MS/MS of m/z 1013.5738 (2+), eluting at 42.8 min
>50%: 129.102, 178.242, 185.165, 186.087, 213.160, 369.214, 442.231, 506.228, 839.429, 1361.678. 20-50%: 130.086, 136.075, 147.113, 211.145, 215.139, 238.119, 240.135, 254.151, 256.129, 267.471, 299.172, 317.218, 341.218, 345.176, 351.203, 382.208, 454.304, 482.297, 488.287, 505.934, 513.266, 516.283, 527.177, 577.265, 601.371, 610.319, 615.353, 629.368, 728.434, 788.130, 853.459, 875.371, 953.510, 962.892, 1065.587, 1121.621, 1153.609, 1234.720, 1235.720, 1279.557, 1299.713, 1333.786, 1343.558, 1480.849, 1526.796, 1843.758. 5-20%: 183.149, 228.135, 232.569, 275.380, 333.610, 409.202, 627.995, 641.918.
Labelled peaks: {"147.113": "y1", "317.218": "y3", "211.145": "b2", "369.214": "b4", "482.297": "b5", "629.368": "b6", "728.434": "b7", "129.102": "y1-H2O", "130.086": "y1-NH3", "1234.720": "y11-CH4SO", "1333.786": "y12-CH4SO", "1480.849": "y13-CH4SO", "351.203": "b4-H2O", "183.149": "a2", "341.218": "a4", "454.304": "a5", "601.371": "a6", "1235.720": "y11-CH4SO isotope"}
Likeliest peptide: LPSALFVIDVM[+15.9949]KEHIAVK
Chance of being right: 90%
PTMs: oxidation on M11 | Molecular formula: C94H156N22O25S | Monoisotopic mass: 2025.1333 Da | Explained intensity: 30% | Neutral mass: 2025.133 Da | Residues the ladder does not order: L1-P2, S3-A4, I8-I15, A16-V17

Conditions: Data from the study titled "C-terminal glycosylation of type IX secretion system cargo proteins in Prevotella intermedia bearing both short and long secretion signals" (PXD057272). Sample from Prevotella intermedia ATCC 25611 = DSM 20706. Experimental condition: strain: ATCC 25611; medium: brain-heart infusion and tryptic soy broth with hemin, vitamin K and cysteine; time: 24 h growth. Proteins were proteolysed with trypsin. The measurements were made on Orbitrap Fusion Lumos.